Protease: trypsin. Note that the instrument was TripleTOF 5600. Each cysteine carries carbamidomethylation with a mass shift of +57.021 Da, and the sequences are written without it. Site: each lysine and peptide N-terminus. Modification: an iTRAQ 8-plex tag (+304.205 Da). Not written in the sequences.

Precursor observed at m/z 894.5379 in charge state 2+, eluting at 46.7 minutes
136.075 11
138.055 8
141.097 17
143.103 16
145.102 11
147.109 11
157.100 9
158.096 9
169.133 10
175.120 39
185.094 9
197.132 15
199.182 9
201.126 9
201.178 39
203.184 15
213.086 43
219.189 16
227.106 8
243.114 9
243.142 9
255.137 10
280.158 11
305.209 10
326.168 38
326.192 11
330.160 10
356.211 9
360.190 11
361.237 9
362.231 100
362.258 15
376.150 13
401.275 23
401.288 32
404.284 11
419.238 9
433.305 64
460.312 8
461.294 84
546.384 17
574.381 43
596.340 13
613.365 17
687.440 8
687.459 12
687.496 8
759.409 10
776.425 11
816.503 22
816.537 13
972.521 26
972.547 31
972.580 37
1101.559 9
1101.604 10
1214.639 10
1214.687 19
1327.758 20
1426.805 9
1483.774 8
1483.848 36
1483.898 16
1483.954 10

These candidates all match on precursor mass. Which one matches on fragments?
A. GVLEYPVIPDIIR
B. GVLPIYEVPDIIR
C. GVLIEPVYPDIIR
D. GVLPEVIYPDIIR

(C)
In terms of matched b and y ions, the counts are 9 for A, 9 for B, 14 for C and 10 for D.

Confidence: confident
Peak assignments: imm. Y = 136.075, y1+ = 175.120, PD internal = 213.086, intact tag = 305.209, EPV internal = 326.168, PVY internal = 360.190, b1+ = 362.231, YPD internal = 376.150, y3+ = 401.288, a2+ = 433.305, b2+ = 461.294, a3+ = 546.384, b3+ = 574.381, y5-NH3+ = 596.340, y5+ = 613.365, b4+ = 687.459, y6-NH3+ = 759.409, y6+ = 776.425, b5+ = 816.503, y8+ = 972.547, y9+ = 1101.604, y10+ = 1214.687, y11+ = 1327.758, y12+ = 1426.805